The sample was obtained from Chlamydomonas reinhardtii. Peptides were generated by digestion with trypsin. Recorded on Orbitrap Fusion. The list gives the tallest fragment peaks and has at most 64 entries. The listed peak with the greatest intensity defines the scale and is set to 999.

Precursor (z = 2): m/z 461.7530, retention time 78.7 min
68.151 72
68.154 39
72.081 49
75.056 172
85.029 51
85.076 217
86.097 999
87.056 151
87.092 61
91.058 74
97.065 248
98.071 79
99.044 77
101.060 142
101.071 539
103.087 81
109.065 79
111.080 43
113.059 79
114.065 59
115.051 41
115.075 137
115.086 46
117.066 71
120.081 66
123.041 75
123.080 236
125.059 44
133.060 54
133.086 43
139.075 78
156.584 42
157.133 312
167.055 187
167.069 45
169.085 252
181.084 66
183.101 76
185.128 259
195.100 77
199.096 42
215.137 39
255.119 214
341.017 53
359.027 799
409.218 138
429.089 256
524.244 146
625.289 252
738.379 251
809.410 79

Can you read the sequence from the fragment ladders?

The precursor at m/z 461.7530, charge 2+, has a neutral mass of 921.491 Da.

Take water plus a proton (19.018) as the start and read the y series from the C-terminus:
y(n) 409.218: +390.200 = an unresolved gap
y(n) 524.244: +115.026 = D
y(n) 625.289: +101.045 = T
y(n) 738.379: +113.090 = L/I
y(n) 809.410: +71.031 = A
MH+ minus the last y ion: 113.09 = L/I

From these steps alone: LALTD[390.200 Da]. Any L could be I.

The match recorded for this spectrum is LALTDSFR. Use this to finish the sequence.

390.200: SFR, 390.202 by calculation
Its calculated mass is 921.492 Da, and the precursor gives 921.491.

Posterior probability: 99%
Fragment ions:
- 86.097: imm. L/I
- 120.081: imm. F
- 157.133: a2
- 185.128: b2
- 409.218: y3
- 524.244: y4
- 625.289: y5
- 738.379: y6
- 809.410: y7